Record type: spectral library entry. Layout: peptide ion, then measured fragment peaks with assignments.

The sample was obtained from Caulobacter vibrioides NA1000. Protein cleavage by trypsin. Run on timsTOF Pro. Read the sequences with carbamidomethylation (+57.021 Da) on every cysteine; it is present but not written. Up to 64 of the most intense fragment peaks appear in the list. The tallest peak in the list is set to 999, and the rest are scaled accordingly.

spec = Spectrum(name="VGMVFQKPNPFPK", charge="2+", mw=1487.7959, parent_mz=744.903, mz=[244.166, 288.134, 304.168, 359.209, 387.207, 435.207, 456.229, 457.228, 470.267, 488.288, 501.260, 501.282, 506.282, 515.262, 551.793, 551.809, 552.305, 563.265, 584.321, 601.346, 601.845, 602.331, 623.820, 624.843, 634.339, 653.351, 689.834, 699.381, 701.357, 702.332, 720.347, 736.400, 737.390, 790.425, 801.399, 827.471, 831.446, 938.508, 955.508, 955.540, 958.503, 1001.518, 1003.524, 1090.551, 1102.519, 1102.607, 1103.572, 1146.563, 1201.680, 1217.648, 1245.643, 1332.706, 1389.740, 1488.799, 1489.690], int=[36, 44, 11, 84, 48, 13, 12, 18, 11, 63, 12, 12, 16, 14, 12, 20, 28, 20, 47, 38, 47, 20, 14, 10, 17, 28, 10, 151, 12, 46, 15, 15, 18, 10, 26, 69, 11, 21, 20, 43, 16, 17, 19, 11, 13, 104, 39, 12, 16, 25, 67, 32, 45, 999, 28], ion=["y2", "b3", "", "a4", "b4", "internal GMVF", "", "", "", "y4", "b9^2+", "internal FQKP", "", "", "", "y9^2+", "", "", "", "y10^2+", "y10^2+ M+1", "y5", "", "", "", "", "", "y6", "", "", "", "precursor-NH3^2+", "", "b7", "", "y7", "", "y8-NH3", "", "y8", "", "b9", "", "", "", "y9", "", "", "y10", "a11", "b11", "y11", "y12", "precursor", ""])
Probability: 0.99

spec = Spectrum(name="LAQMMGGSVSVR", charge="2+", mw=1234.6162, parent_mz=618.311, mz=[243.152, 249.157, 256.091, 297.139, 313.189, 314.114, 348.188, 372.201, 376.184, 387.192, 403.173, 404.229, 421.174, 429.179, 435.204, 439.210, 472.151, 480.741, 491.772, 499.751, 517.252, 526.254, 533.264, 534.241, 543.262, 545.260, 547.318, 553.261, 573.793, 577.376, 578.777, 585.237, 587.284, 589.302, 596.702, 597.267, 597.290, 602.320, 602.755, 604.341, 606.298, 609.299, 630.319, 632.290, 661.345, 661.368, 663.361, 740.340, 743.405, 792.404, 805.339, 820.411, 858.426, 858.448, 862.431, 881.529, 923.448, 959.471, 962.497, 1016.495, 1017.515, 1018.500, 1235.589, 1236.646], int=[49, 87, 44, 44, 303, 51, 56, 49, 44, 110, 109, 103, 78, 55, 48, 87, 47, 47, 44, 47, 165, 144, 78, 51, 118, 44, 85, 46, 68, 48, 56, 49, 124, 65, 46, 47, 48, 47, 49, 49, 72, 90, 999, 86, 48, 410, 48, 57, 116, 500, 83, 82, 72, 51, 44, 49, 429, 129, 120, 113, 134, 56, 210, 247], ion=["", "", "", "", "b3", "", "", "", "", "", "", "", "", "", "", "", "", "", "", "", "y10-H2O^2+", "y10^2+", "", "", "", "", "y5", "y11-NH3^2+", "", "", "", "", "", "", "", "", "", "", "", "y6", "", "precursor-H2O^2+", "", "b6", "", "y7", "", "", "", "y8", "", "", "", "", "", "", "y9", "", "", "", "", "", "", ""])
Probability: 0.90

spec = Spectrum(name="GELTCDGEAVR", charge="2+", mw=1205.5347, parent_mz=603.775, mz=[276.066, 298.621, 300.151, 301.160, 345.222, 349.188, 356.185, 357.157, 377.110, 383.197, 384.190, 398.146, 401.201, 406.174, 426.239, 433.115, 436.173, 454.202, 462.133, 474.272, 481.237, 488.746, 501.721, 501.739, 510.700, 510.741, 522.766, 531.288, 532.303, 543.265, 546.303, 560.301, 560.744, 567.257, 568.250, 576.752, 578.263, 581.795, 585.765, 586.257, 587.227, 593.237, 594.771, 596.786, 598.630, 646.315, 648.326, 658.281, 697.403, 715.267, 761.841, 806.347, 807.382, 876.370, 907.360, 907.394, 909.394, 917.378, 980.459, 988.461, 1020.479, 1076.545, 1189.535, 1205.554], int=[48, 59, 69, 50, 109, 49, 42, 43, 89, 62, 50, 42, 305, 48, 52, 43, 49, 165, 56, 123, 48, 51, 47, 197, 62, 265, 86, 280, 64, 47, 97, 56, 46, 47, 100, 42, 43, 70, 74, 57, 45, 48, 239, 63, 62, 579, 75, 47, 47, 46, 50, 999, 56, 47, 59, 606, 133, 55, 54, 70, 331, 176, 302, 252], ion=["internal CD", "", "b3", "", "y3", "", "", "", "internal TCD", "b4-H2O", "", "", "b4", "", "", "", "", "y8^2+", "", "y4", "", "", "", "y9-H2O^2+", "", "y9^2+", "", "y5", "", "", "", "", "", "", "", "", "", "", "", "", "", "", "precursor-H2O^2+", "", "", "y6", "", "", "", "b7-H2O", "", "y7", "", "", "", "y8", "", "", "", "", "y9", "", "", ""])
Probability: 0.99

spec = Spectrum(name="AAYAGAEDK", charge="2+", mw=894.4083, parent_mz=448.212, mz=[202.122, 226.117, 243.577, 244.126, 245.107, 249.016, 262.139, 262.150, 270.143, 271.141, 273.009, 306.144, 317.193, 341.190, 341.665, 362.179, 364.167, 369.086, 373.142, 373.167, 375.119, 375.170, 377.178, 378.060, 380.054, 381.720, 391.186, 392.717, 406.052, 409.048, 410.680, 411.202, 416.758, 417.142, 422.085, 424.080, 427.161, 428.227, 440.211, 444.169, 446.237, 450.079, 452.078, 453.085, 456.210, 456.222, 462.214, 462.227, 492.208, 501.230, 502.289, 519.241, 535.091, 553.164, 556.256, 575.273, 590.278, 706.386, 753.341, 766.378, 824.381, 828.421, 895.308, 896.435], int=[56, 54, 92, 52, 64, 62, 208, 55, 61, 49, 55, 49, 267, 94, 50, 47, 48, 49, 59, 144, 75, 73, 90, 265, 64, 55, 169, 64, 90, 54, 51, 71, 49, 66, 249, 97, 47, 86, 67, 79, 530, 438, 97, 142, 64, 96, 67, 53, 107, 71, 51, 973, 98, 56, 74, 207, 999, 67, 739, 52, 185, 59, 146, 102], ion=["", "", "", "y2-H2O", "", "", "y2", "", "", "", "", "b3", "", "", "", "", "", "", "", "y3-H2O", "", "", "b4", "", "", "", "y3", "", "", "", "", "", "", "", "", "", "", "", "", "", "", "", "", "", "", "", "y4", "", "", "y5-H2O", "", "y5", "", "", "", "", "y6", "", "y7", "", "y8", "", "", ""])
Probability: 0.99

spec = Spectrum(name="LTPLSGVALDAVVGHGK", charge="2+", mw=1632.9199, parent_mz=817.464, mz=[201.119, 211.141, 244.125, 280.161, 294.178, 298.175, 305.171, 312.193, 341.192, 355.193, 363.177, 371.222, 381.214, 397.277, 398.213, 425.270, 426.271, 428.252, 436.255, 454.264, 456.242, 494.295, 497.281, 507.294, 512.303, 525.302, 537.298, 551.308, 555.313, 567.345, 569.327, 596.344, 605.328, 610.385, 638.386, 649.371, 666.865, 667.387, 713.385, 739.432, 741.453, 753.408, 762.426, 782.415, 824.445, 834.503, 895.504, 904.502, 966.531, 1065.602, 1122.577, 1122.622, 1123.625, 1123.667, 1190.637, 1209.653, 1322.747, 1401.784, 1419.781, 1419.791, 1520.829, 1615.911, 1615.918, 1633.917], int=[11, 14, 18, 28, 52, 57, 13, 40, 37, 50, 45, 20, 19, 20, 91, 17, 52, 18, 12, 114, 14, 21, 106, 15, 31, 49, 10, 24, 11, 14, 30, 36, 43, 15, 49, 18, 11, 129, 29, 37, 14, 18, 26, 94, 18, 14, 94, 14, 218, 85, 13, 43, 77, 11, 15, 100, 16, 108, 13, 999, 46, 55, 59, 140], ion=["", "internal PL", "", "", "b3-H2O", "internal PLS", "", "b3", "y3", "internal PLSG", "", "", "", "a4", "y4", "b4", "", "", "", "internal PLSGV", "", "b5-H2O", "y5", "", "b5", "internal PLSGVA", "", "", "", "", "b6", "y6", "y13^2+", "", "", "", "", "y7", "", "b8", "", "", "", "y8", "", "b9-H2O", "y9", "", "y10", "y11", "", "y12", "", "", "", "y13", "y14", "y15-H2O", "", "y15", "y16", "", "", "precursor"])
Probability: 0.99

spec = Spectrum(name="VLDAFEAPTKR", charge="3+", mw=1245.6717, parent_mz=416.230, mz=[214.089, 225.122, 247.134, 249.120, 251.158, 277.121, 286.680, 303.206, 316.112, 327.192, 330.143, 334.137, 342.198, 348.153, 353.189, 369.165, 370.215, 387.213, 390.135, 392.726, 399.232, 400.199, 404.268, 405.265, 418.198, 424.738, 435.168, 445.168, 447.667, 455.310, 457.287, 457.322, 461.259, 463.175, 463.203, 465.243, 483.300, 484.289, 490.196, 501.315, 501.352, 502.303, 503.329, 518.290, 522.759, 527.251, 538.304, 555.327, 557.306, 572.350, 653.365, 683.366, 683.383, 692.377, 701.392, 848.463, 849.288, 849.445, 850.364, 850.524, 902.481, 919.508, 922.505, 1045.997], int=[159, 94, 102, 120, 200, 127, 96, 76, 166, 129, 93, 60, 147, 199, 307, 102, 188, 108, 75, 153, 145, 79, 64, 73, 94, 289, 182, 72, 100, 947, 145, 54, 96, 94, 96, 96, 169, 102, 88, 676, 51, 135, 72, 58, 97, 103, 72, 99, 60, 896, 121, 154, 224, 64, 999, 393, 85, 61, 57, 75, 66, 96, 197, 84], ion=["", "", "", "", "y4^2+", "internal FE", "y5^2+", "", "", "", "internal AFE-H2O", "internal DAF", "y6-H2O^2+", "internal AFE", "", "", "", "", "", "", "", "", "y3", "", "", "y7^2+", "", "", "", "", "", "", "", "", "", "", "y4-H2O", "y4-NH3", "", "y4", "", "", "", "", "", "", "", "y5-NH3", "", "y5", "", "", "y6-H2O", "", "y6", "y7", "", "", "", "", "y8-NH3", "y8", "", ""])
Probability: 0.99